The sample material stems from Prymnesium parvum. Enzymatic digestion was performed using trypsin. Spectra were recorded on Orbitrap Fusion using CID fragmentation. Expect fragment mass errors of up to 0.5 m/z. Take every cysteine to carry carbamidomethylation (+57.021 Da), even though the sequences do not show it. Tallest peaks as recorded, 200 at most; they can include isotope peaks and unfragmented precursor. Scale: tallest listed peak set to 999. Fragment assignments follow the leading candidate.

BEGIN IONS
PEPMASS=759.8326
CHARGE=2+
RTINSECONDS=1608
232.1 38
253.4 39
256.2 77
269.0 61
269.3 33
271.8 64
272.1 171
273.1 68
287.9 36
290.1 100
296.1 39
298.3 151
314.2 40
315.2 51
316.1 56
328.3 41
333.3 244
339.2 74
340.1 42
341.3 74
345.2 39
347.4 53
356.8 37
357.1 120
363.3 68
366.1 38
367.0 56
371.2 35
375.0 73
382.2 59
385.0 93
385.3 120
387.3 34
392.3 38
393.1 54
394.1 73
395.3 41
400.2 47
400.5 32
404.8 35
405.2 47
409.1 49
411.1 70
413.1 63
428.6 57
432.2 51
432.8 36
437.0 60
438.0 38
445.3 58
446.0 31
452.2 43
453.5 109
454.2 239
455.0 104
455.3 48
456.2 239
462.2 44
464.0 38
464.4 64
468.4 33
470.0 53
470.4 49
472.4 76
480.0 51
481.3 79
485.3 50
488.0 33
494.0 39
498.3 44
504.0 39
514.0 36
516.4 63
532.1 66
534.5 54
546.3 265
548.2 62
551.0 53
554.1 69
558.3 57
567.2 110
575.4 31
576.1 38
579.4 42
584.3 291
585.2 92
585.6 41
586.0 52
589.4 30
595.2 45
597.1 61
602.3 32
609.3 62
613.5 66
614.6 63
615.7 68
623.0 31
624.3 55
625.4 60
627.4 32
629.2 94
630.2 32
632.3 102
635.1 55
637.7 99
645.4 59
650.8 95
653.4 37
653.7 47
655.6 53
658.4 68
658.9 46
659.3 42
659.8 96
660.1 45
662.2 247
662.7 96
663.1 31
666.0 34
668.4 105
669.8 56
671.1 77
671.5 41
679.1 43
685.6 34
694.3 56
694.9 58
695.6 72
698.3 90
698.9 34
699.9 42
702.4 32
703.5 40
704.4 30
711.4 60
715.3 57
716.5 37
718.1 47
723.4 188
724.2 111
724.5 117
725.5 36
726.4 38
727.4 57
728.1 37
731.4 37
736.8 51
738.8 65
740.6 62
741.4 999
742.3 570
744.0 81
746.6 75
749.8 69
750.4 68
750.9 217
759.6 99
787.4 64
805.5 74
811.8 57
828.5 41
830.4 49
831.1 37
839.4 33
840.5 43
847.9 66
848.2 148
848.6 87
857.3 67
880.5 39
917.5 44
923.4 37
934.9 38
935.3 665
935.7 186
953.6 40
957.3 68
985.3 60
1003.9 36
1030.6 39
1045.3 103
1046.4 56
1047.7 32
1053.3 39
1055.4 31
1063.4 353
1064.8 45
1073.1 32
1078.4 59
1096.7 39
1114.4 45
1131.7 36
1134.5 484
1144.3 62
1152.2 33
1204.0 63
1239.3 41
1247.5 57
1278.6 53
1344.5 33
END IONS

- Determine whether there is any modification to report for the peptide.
  Modifications to report: none.

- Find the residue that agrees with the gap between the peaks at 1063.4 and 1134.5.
  Observed 71.1, residue mass 71.0, matched to alanine (A).

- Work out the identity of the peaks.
  935.3 [y(8)], 1134.5 [y(10)], 1063.4 [y(9)], 584.3 [b(6)], 662.2 [y(5)], 456.2 [b(5)], 750.9 [p-H2O 2+], 272.1 [b(3)], 848.2 [y(7)], 357.1 [a(4)], 385.3 [b(4)], 567.2 [b(6)-NH3], 1045.3 [y(9)-H2O], 290.1 [y(2)], 659.8 [y(12) 2+], 650.8 [y(12)-H2O 2+], 585.2 [b(6) isotope], 857.3 [b(9)], 711.4 [b(8)-NH3], 405.2 [y(3)], 1344.5 [b(13)], 839.4 [b(9)-H2O]

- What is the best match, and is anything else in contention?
  AEALAQSGEQEDDR [99%]

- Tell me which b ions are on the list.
  b3, b4, b5, b6, b9 and b13.